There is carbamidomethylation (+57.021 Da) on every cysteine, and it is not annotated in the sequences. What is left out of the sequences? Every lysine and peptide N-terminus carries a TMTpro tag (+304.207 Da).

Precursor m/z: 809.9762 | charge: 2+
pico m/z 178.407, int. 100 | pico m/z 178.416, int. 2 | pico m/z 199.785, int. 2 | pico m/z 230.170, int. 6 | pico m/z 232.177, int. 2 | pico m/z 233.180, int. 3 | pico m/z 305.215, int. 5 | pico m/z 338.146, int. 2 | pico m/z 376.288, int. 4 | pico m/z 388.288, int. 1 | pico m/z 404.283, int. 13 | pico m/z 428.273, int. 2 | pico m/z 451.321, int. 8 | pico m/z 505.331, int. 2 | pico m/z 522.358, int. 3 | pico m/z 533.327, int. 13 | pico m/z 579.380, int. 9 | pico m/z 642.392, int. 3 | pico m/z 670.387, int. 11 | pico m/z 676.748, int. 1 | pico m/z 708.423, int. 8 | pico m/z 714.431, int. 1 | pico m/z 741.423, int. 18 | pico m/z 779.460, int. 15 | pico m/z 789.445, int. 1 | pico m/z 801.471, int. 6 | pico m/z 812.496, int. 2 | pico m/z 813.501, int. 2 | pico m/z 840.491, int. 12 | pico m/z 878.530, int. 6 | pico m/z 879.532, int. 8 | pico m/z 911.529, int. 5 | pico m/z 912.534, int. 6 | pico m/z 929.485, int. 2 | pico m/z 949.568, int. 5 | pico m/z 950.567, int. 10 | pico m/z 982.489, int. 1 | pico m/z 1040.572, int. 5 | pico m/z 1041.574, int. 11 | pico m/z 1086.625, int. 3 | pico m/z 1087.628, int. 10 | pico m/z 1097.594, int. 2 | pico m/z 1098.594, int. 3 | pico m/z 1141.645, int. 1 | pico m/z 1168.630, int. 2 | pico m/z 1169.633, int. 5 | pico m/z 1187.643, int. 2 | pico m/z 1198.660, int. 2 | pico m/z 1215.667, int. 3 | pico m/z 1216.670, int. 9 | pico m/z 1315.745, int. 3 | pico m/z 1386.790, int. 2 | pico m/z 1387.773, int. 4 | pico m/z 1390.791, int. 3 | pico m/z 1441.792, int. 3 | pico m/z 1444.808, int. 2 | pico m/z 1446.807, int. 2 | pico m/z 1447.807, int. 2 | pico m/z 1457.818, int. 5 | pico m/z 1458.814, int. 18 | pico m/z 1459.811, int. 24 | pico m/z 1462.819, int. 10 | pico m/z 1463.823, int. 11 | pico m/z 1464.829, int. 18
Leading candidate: VEHAVAEGAK
How sure: 99%
Theoretical neutral mass: 1617.9336 Da
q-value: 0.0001
Measured neutral mass: 1617.938 Da
Interpreted peaks:
pico m/z 178.407, int. 100 = none | pico m/z 178.416, int. 2 = none | pico m/z 199.785, int. 2 = none | pico m/z 230.170, int. 6 = none | pico m/z 232.177, int. 2 = none | pico m/z 233.180, int. 3 = none | pico m/z 305.215, int. 5 = tag ion | pico m/z 338.146, int. 2 = int(EHA) | pico m/z 376.288, int. 4 = a1 | pico m/z 388.288, int. 1 = none | pico m/z 404.283, int. 13 = b1 | pico m/z 428.273, int. 2 = none | pico m/z 451.321, int. 8 = y1 | pico m/z 505.331, int. 2 = a2 | pico m/z 522.358, int. 3 = y2 | pico m/z 533.327, int. 13 = b2 | pico m/z 579.380, int. 9 = y3 | pico m/z 642.392, int. 3 = a3 | pico m/z 670.387, int. 11 = b3 | pico m/z 676.748, int. 1 = none | pico m/z 708.423, int. 8 = y4 | pico m/z 714.431, int. 1 = none | pico m/z 741.423, int. 18 = b4 | pico m/z 779.460, int. 15 = y5 | pico m/z 789.445, int. 1 = none | pico m/z 801.471, int. 6 = none | pico m/z 812.496, int. 2 = a5 | pico m/z 813.501, int. 2 = none | pico m/z 840.491, int. 12 = b5 | pico m/z 878.530, int. 6 = y6 | pico m/z 879.532, int. 8 = none | pico m/z 911.529, int. 5 = b6 | pico m/z 912.534, int. 6 = none | pico m/z 929.485, int. 2 = none | pico m/z 949.568, int. 5 = y7 | pico m/z 950.567, int. 10 = none | pico m/z 982.489, int. 1 = none | pico m/z 1040.572, int. 5 = b7 | pico m/z 1041.574, int. 11 = none | pico m/z 1086.625, int. 3 = y8 | pico m/z 1087.628, int. 10 = none | pico m/z 1097.594, int. 2 = b8 | pico m/z 1098.594, int. 3 = b8 isotope | pico m/z 1141.645, int. 1 = none | pico m/z 1168.630, int. 2 = b9 | pico m/z 1169.633, int. 5 = none | pico m/z 1187.643, int. 2 = none | pico m/z 1198.660, int. 2 = none | pico m/z 1215.667, int. 3 = y9 | pico m/z 1216.670, int. 9 = none | pico m/z 1315.745, int. 3 = none | pico m/z 1386.790, int. 2 = none | pico m/z 1387.773, int. 4 = none | pico m/z 1390.791, int. 3 = none | pico m/z 1441.792, int. 3 = none | pico m/z 1444.808, int. 2 = none | pico m/z 1446.807, int. 2 = none | pico m/z 1447.807, int. 2 = none | pico m/z 1457.818, int. 5 = none | pico m/z 1458.814, int. 18 = none | pico m/z 1459.811, int. 24 = none | pico m/z 1462.819, int. 10 = none | pico m/z 1463.823, int. 11 = none | pico m/z 1464.829, int. 18 = none

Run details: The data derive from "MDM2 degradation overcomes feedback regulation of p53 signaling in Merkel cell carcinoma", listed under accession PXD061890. Source species: Homo sapiens. Protein cleavage by trypsin. Fragmentation: HCD; instrument: Orbitrap Fusion Lumos.